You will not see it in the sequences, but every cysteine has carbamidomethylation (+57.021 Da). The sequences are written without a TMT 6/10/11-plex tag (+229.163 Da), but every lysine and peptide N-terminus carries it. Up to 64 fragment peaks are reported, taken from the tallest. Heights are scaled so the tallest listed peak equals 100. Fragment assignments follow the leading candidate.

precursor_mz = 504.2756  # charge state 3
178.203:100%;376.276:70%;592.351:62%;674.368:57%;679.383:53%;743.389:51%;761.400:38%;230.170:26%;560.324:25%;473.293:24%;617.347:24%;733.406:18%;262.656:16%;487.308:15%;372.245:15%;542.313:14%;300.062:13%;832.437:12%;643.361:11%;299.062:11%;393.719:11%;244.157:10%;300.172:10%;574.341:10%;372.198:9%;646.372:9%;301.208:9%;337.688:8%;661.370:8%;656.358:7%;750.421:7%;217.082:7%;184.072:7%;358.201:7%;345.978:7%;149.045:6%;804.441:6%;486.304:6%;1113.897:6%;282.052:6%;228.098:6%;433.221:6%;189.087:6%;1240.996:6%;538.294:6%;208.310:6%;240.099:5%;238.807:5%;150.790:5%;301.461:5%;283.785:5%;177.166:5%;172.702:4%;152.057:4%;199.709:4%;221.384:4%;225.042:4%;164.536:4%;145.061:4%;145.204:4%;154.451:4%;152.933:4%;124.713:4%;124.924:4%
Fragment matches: 376.276 y1+ +K, 592.351 y3+ +SE, 679.383 y4+ +S, 750.421 y5+ +A, 301.208 b1+ +A, 372.245 b2+ +A, 473.293 b3+ +T, 560.324 b4+ +S, 617.347 b5+ +G, 674.368 b6+ +G, 761.400 b7+ +S, 832.437 b8+ +A, 487.308 y2-H2O+, 244.157 y2-H2O++, 574.341 y3-H2O+, 661.370 y4-H2O+, 542.313 b4-H2O+, 656.358 b6-H2O+, 743.389 b7-H2O+, 646.372 a6+, 733.406 a7+, 804.441 a8+, 145.061 internal-SG, 189.087 internal-TS, 217.082 internal-SE, 230.170 cleaved tag
Candidates, best first: {"AATSGGSASSEK": "secure"}
PTMs: only the fixed ones
Theoretical neutral mass: 1509.8040 Da
Error: +0.6 ppm
Share of listed intensity explained: 64%
Bond coverage: 10 of 11
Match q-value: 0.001
From protein: Electron transfer flavoprotein subunit alpha, mitochondrial (Etfa, Q99LC5)
Location: 176-187
Organism: Mus musculus
Neutral mass: 1509.805 Da
Residues the ladder does not order: S10-E11

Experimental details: Sample: Mus musculus. Sample details: run type: fraction series; material: liver; genotype: Hlcs floxed; time: 24 h fasted; tmt mix: eGFP-injected control and iCre-injected Hlcs liver knockout; fraction: 18. Protease: trypsin. Peptides were fragmented with HCD and the spectra were recorded on Orbitrap Fusion Lumos.